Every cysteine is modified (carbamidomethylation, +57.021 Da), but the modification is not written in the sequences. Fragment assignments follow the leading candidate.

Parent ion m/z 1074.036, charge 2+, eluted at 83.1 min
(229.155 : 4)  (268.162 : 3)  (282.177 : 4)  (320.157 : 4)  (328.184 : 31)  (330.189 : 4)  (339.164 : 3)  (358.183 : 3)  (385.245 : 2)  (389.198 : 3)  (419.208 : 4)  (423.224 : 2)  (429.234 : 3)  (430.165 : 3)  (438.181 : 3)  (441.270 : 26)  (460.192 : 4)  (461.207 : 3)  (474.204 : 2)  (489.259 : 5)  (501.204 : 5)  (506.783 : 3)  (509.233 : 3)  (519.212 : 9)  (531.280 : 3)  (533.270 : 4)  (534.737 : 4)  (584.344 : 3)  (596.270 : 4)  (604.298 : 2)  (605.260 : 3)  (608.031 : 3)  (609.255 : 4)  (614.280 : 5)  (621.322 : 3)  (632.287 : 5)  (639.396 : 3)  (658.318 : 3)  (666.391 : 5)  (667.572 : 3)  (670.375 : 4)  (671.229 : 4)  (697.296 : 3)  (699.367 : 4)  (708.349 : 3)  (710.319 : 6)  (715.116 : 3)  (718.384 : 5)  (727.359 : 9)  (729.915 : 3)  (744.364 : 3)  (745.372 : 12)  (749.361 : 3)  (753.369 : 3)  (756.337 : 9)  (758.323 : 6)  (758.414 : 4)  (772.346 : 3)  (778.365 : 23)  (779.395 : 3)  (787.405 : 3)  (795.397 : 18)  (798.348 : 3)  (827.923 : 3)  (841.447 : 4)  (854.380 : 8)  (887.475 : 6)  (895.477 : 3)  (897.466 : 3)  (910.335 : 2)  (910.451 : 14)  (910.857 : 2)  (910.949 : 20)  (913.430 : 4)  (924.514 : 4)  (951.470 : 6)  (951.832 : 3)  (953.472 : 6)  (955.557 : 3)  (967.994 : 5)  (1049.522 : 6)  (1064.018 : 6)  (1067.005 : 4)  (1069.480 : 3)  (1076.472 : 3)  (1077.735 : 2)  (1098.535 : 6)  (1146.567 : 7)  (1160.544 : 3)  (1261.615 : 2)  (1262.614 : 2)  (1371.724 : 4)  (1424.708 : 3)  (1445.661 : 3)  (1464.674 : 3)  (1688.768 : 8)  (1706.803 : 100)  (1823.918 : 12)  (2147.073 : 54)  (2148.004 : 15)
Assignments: [(621.322, "y6"), (708.349, "y7"), (795.397, "y8"), (951.470, "y10"), (1098.535, "y11"), (1261.615, "y12"), (1706.803, "y16"), (910.451, "y17++"), (328.184, "b3"), (441.270, "b4"), (666.391, "b6"), (1049.522, "b9"), (389.198, "y4-NH3"), (604.298, "y6-NH3"), (778.365, "y8-NH3"), (1464.674, "y14-NH3"), (1688.768, "y16-H2O"), (2147.073, "prec"), (474.204, "int YYF"), (756.337, "int PQGYYF"), (910.949, "y17++ M+1"), (1262.614, "y12 M+1")]
Best candidate: DVILPQGYYFGVSSQSTSAK (good, 90%)
Modified residues: none; Chemical formula: C97H147N23O32; Calculated mass: 2146.0582 Da; Matched intensity: 52%; Taxon: Schizosaccharomyces pombe; Stretches of unproven order: D1-I3, P5-Q6, G7-Y8, G11-V12, Q15-K20

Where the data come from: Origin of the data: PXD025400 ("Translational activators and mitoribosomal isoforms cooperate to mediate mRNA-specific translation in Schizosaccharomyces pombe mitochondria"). The sample is from Schizosaccharomyces pombe 927. Conditions of this sample: material: mitochondria; extract: anti-cMyc immunoprecipitate. For digestion, trypsin was used. Run on timsTOF Pro.